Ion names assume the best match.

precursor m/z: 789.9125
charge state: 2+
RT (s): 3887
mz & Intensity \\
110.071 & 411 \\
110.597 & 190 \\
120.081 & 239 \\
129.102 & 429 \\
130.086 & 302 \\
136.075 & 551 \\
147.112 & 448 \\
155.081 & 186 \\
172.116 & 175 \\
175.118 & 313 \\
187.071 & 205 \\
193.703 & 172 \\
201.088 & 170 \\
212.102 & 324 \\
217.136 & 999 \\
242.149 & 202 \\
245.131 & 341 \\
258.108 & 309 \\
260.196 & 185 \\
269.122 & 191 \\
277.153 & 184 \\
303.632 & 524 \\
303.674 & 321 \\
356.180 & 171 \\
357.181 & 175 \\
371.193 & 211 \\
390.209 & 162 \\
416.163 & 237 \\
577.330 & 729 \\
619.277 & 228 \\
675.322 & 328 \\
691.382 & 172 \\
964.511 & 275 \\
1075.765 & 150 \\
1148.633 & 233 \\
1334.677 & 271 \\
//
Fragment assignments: y(1)-H2O at 129.10, y(1)-NH3 at 130.09, Imm-Y at 136.08, y(1) at 147.11, int. PG at 155.08, int. GE at 187.07, int. EA at 201.09, int. NP at 212.10, a(2) at 217.14, b(2) at 245.13, int. GEA at 258.11, y(2) at 260.20, int. NPG at 269.12, int. YI at 277.15, int. LGEA at 371.19, y(5) at 577.33, y(6) at 691.38, y(8) at 964.51, y(10) at 1148.63, y(12) at 1334.68
Call: MLGEALSK(cm)NPGYIK
Certainty: fair

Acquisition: Species listed for the study: Caenorhabditis elegans and Homo sapiens. Protease: trypsin. Precursors were fragmented using HCD; instrument: Q Exactive HF.